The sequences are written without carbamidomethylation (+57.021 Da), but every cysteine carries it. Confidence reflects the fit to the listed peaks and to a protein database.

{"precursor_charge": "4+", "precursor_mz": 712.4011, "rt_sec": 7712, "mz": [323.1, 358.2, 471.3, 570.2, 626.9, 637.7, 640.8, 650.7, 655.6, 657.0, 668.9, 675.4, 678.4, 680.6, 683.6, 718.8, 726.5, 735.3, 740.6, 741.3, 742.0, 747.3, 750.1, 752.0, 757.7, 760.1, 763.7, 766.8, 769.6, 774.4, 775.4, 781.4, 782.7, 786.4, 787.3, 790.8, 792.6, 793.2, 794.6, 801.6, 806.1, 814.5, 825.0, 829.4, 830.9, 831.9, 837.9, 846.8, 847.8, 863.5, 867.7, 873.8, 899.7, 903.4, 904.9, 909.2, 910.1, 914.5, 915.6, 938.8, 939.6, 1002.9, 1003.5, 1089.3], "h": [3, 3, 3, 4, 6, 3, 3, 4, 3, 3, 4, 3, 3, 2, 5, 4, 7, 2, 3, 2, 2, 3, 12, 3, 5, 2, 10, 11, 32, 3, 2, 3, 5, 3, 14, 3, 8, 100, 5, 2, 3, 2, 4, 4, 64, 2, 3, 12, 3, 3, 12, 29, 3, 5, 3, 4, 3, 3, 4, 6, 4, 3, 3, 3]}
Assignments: 358.2 -> b3, 471.3 -> b4, 769.6 -> y21^3+, 782.7 -> y14^2+, 793.2 -> y22^3+, 830.9 -> y23^3+, 846.8 -> y15^2+
Call: DNQLAETAQAIQQAILRLQNIAAKPK
Confidence: almost certain, 99%
Elemental formula: C123H212N38O39
Monoisotopic mass: 2845.5774 Da
Precursor mass error: -0.7 ppm
Explained intensity: 45%
Taxon: Schizosaccharomyces pombe

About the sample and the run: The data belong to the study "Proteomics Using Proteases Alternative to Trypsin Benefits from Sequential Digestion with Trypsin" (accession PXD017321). The sample material stems from Schizosaccharomyces pombe OY26. Fragmentation: CID; instrument: LTQ Orbitrap Elite. Fragments were measured at unit resolution, so match them within 0.5 m/z.